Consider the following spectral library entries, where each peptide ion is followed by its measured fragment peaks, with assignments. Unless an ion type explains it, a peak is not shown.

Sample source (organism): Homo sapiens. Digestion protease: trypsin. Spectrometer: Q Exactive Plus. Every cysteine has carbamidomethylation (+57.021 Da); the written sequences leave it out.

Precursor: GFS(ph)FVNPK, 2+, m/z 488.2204
mz 120.081 abund 100 imm(F)
mz 129.102 abund 12 y1-H2O
mz 130.084 abund 4 y1-NH3
mz 147.112 abund 10 y1
mz 177.102 abund 63 a2
mz 205.096 abund 11 b2
mz 226.154 abund 11 y2-H2O
mz 244.165 abund 57 y2
mz 274.117 abund 13 b3-H3PO4
mz 337.184 abund 3 y6-H3PO4++
mz 341.180 abund 14 y3-NH3
mz 358.207 abund 24 y3
mz 457.276 abund 27 y4
mz 604.343 abund 18 y5
mz 673.364 abund 41 y6-H3PO4
mz 771.343 abund 4 y6
ID confidence: 99%

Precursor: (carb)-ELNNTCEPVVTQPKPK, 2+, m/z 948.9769
mz 129.102 abund 15 y1-H2O
mz 147.113 abund 3 y1
mz 173.055 abund 29 b1
mz 197.128 abund 4 internal-PV
mz 216.097 abund 4 internal-NT
mz 226.155 abund 32 y2-H2O
mz 229.092 abund 10 internal-NN
mz 244.165 abund 34 y2
mz 286.140 abund 6 b2
mz 290.080 abund 3 internal-CE
mz 296.198 abund 4 internal-PVV
mz 391.129 abund 4 internal-TCE
mz 469.312 abund 42 y4
mz 514.224 abund 6 b4
mz 525.300 abund 7 internal-PVVTQ
mz 615.270 abund 8 b5
mz 698.413 abund 23 y6
mz 797.487 abund 15 y7
mz 993.606 abund 100 y9
mz 1104.640 abund 10 y10-H2O
mz 1122.644 abund 19 y10
mz 1282.691 abund 26 y11
mz 1383.733 abund 20 y12
ID confidence: 90%